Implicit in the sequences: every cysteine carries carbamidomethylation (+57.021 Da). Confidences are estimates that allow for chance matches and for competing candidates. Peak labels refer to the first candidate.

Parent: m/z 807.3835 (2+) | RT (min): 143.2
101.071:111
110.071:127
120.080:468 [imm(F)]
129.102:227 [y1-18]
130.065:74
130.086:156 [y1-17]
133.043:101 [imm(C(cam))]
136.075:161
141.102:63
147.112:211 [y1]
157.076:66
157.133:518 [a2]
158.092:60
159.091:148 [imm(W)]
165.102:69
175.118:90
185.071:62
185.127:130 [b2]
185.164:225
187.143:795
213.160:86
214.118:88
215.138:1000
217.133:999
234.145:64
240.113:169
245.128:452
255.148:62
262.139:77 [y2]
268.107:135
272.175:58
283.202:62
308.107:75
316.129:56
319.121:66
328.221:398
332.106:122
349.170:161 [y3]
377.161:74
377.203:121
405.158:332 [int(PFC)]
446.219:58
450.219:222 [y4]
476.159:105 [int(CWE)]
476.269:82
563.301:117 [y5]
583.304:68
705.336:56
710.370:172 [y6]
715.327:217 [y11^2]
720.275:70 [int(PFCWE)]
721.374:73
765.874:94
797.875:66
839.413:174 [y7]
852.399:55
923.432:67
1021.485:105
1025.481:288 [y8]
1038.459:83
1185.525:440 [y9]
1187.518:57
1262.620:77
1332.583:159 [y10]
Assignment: AIPFCWEFLTSDK 0.99
Mods: only the fixed ones
Calculated monoisotopic mass: 1612.7596 Da
Bonds covered: 11 of 12
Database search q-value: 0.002
Specificity: one end was not made by the enzyme
Order not shown by the fragments: A1-I2

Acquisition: The enzyme used for digestion was trypsin. Instrument used: Q Exactive. Fragmentation used: HCD.